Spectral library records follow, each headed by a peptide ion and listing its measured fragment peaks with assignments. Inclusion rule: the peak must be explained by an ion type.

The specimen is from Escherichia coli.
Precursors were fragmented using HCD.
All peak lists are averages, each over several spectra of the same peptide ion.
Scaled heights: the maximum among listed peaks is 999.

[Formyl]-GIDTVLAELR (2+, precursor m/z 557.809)
158.0924	65	y1-NH3
171.1129	347	a2
173.1285	70	TV-CO internal
175.1191	254	y1
185.1284	40	LA internal
189.0867	58	DT-CO internal
199.0716	185	DT-H2O internal
199.1078	317	b2
201.0869	29	AE internal
201.1231	50	TV internal
217.0819	73	DT internal
229.1180	29	ID internal
243.1338	34	EL internal
271.1760	79	y2-NH3
288.2031	440	y2
314.1347	317	b3
314.1707	70	LAE internal
387.1872	52	a4
397.1718	594	b4-H2O
415.1825	191	b4
417.2456	132	y3
488.2830	439	y4
496.2400	209	b5-H2O
514.2502	41	b5
584.3420	30	y5-NH3
601.3673	999	y5
700.4356	340	y6
801.4818	195	y7
898.5008	83	y8-H2O
916.5099	124	y8
Posterior probability: 0.99